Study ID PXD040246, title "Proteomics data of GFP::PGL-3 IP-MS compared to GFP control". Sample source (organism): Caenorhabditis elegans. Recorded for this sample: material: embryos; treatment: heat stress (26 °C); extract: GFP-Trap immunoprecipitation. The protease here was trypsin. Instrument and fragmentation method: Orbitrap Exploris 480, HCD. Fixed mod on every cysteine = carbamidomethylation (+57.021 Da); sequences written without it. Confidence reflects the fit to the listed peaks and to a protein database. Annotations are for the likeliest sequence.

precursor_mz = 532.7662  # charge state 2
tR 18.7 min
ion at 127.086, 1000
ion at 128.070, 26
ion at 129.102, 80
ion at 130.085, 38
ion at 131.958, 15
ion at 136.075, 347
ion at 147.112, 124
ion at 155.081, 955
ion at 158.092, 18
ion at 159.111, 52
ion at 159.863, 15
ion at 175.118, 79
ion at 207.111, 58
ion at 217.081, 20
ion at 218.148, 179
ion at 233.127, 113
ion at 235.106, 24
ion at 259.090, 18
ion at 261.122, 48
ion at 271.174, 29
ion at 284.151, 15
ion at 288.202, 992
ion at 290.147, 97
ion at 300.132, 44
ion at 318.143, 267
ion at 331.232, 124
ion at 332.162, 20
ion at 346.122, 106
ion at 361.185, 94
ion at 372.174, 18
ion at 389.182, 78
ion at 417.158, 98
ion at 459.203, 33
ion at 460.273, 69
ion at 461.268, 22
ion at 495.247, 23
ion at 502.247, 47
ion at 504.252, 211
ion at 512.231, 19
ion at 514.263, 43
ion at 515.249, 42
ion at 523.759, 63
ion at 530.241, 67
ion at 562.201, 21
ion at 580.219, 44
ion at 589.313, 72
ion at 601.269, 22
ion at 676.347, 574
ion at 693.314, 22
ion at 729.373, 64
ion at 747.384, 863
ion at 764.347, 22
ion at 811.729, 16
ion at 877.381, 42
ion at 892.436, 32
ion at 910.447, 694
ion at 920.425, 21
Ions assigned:
127.086	a2+
155.081	b2+
747.384	y7+
910.447	y8+
676.347	y6+
136.075	imm(Y)
318.143	b3+
504.252	y9++
218.148	y2+
147.112	y1+
331.232	y3+
233.127	internal-PY-CO
346.122	internal-SEE
417.158	internal-ASEE
290.147	a3+
361.185	a4+
129.102	y1-H2O+
389.182	b4+
589.313	y5+
460.273	y4+
729.373	y7-H2O+
523.759	parent-H2O++
207.111	internal-YA-CO
261.122	internal-PY
300.132	b3-H2O+
130.085	y1-NH3+
459.203	internal-SEEI
892.436	y8-H2O+
235.106	internal-YA
495.247	y9-H2O++
217.081	internal-SE
259.090	internal-EE
372.174	internal-EEI
Putative peptide: GPYASEEIAK
P(correct): 99%
Modified residues: none | Monoisotopic mass: 1063.5186 Da | Mass error: -0.7 ppm | Intensity explained: 79% | Bond coverage: 9 of 9 | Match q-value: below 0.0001 | From protein: HTH OST-type domain-containing protein (lotr-1, A5Z2T6) | Protein positions: 157-166 | Residues the ladder does not order: none